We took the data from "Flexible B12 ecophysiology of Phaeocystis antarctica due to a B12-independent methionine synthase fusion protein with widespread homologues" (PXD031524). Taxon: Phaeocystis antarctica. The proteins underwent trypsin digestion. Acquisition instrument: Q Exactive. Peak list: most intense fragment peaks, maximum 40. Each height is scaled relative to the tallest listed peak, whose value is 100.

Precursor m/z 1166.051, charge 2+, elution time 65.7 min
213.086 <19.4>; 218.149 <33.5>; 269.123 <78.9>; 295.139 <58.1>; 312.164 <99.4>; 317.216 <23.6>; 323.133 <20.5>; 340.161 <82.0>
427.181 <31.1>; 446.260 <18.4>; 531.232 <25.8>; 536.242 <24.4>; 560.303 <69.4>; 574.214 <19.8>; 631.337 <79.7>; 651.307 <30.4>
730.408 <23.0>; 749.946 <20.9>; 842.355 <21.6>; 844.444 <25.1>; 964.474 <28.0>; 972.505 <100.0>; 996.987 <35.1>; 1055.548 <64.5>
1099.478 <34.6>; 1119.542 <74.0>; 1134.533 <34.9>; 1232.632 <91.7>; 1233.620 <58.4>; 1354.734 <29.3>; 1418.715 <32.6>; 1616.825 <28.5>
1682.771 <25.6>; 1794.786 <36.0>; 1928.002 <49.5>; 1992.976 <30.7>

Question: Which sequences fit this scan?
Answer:
1) GPNAPDVDM(+15.99)SVLM(+15.99)GANVANEVAK [high]

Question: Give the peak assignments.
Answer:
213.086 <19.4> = internal PD; 218.149 <33.5> = y2; 269.123 <78.9> = b3; 295.139 <58.1> = ?; 312.164 <99.4> = a4; 317.216 <23.6> = y3; 323.133 <20.5> = b4-NH3; 340.161 <82.0> = b4
427.181 <31.1> = internal PDVD; 446.260 <18.4> = y4; 531.232 <25.8> = ?; 536.242 <24.4> = ?; 560.303 <69.4> = y5; 574.214 <19.8> = internal PDVDM(+15.99); 631.337 <79.7> = y6; 651.307 <30.4> = b7
730.408 <23.0> = y7; 749.946 <20.9> = ?; 842.355 <21.6> = ?; 844.444 <25.1> = y8; 964.474 <28.0> = ?; 972.505 <100.0> = y10; 996.987 <35.1> = ?; 1055.548 <64.5> = y11-CH4SO
1099.478 <34.6> = b11; 1119.542 <74.0> = y11; 1134.533 <34.9> = ?; 1232.632 <91.7> = y12; 1233.620 <58.4> = ?; 1354.734 <29.3> = y14-CH4SO; 1418.715 <32.6> = y14; 1616.825 <28.5> = ?
1682.771 <25.6> = ?; 1794.786 <36.0> = ?; 1928.002 <49.5> = ?; 1992.976 <30.7> = ?

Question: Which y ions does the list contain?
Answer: y2, y3, y4, y5, y6, y7, y8, y10, y11, y12 and y14.